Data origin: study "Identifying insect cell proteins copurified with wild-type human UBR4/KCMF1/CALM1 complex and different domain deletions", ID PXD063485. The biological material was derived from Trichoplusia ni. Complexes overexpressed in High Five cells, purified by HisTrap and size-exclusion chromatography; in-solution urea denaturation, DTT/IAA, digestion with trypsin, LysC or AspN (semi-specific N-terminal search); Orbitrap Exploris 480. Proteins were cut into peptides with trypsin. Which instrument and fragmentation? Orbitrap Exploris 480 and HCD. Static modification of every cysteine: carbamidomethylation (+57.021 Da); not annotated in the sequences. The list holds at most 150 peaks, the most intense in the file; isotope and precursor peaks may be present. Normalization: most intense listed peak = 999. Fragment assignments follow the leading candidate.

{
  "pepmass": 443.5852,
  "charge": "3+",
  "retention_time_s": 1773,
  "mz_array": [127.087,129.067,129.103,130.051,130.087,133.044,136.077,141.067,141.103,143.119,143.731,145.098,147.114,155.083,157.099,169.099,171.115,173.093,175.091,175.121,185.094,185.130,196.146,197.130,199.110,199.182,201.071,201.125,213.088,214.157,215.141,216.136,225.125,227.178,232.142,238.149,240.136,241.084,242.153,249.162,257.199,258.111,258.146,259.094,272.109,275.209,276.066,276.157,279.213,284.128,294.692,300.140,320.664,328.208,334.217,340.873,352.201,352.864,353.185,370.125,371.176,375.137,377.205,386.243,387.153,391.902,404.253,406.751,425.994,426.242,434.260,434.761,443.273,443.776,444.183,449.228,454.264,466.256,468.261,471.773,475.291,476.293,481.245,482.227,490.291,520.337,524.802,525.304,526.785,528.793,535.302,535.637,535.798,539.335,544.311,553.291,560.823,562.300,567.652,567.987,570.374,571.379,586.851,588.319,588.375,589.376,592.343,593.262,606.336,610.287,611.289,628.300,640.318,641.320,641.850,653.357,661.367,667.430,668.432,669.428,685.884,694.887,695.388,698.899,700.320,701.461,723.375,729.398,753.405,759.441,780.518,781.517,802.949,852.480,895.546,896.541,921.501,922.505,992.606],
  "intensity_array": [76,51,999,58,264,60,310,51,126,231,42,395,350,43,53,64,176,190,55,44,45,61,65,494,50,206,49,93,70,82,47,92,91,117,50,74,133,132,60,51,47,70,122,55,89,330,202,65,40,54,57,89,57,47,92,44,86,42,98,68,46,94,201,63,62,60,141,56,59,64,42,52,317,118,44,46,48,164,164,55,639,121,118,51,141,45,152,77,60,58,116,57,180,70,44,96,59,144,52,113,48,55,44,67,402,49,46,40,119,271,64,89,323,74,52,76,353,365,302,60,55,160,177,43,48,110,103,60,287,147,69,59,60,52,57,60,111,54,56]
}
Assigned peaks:
ion	m/z
y1	147.11
y2	275.21
y3	404.25
y4	475.29
y4^2+	238.15
y5	588.38
y5^2+	294.69
y6	701.46
y9^2+	544.31
b2	242.15
b5	628.30
y1-H2O	129.10
y1-NH3	130.09
y2-H2O	257.20
y3-H2O	386.24
y7-H2O^2+	406.75
y9-H2O^2+	535.30
y9-NH3^2+	535.80
y10-NH3^2+	592.34
b2-NH3	225.13
b3-H2O	352.20
b3-NH3	353.19
b4-H2O	481.25
b4-NH3	482.23
b5-H2O	610.29
b6-H2O	723.38
a2	214.16
int QEE	387.15
y4 13C	476.29
y5 13C	589.38
b5-H2O 13C	611.29
Proposed peptide: QLQEELIAEKK, confident
Modifications: none | Formula: C58H101N15O20 | Precursor error: -0.7 ppm | Matched intensity: 32% | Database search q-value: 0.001 | Observed mass: 1327.734 Da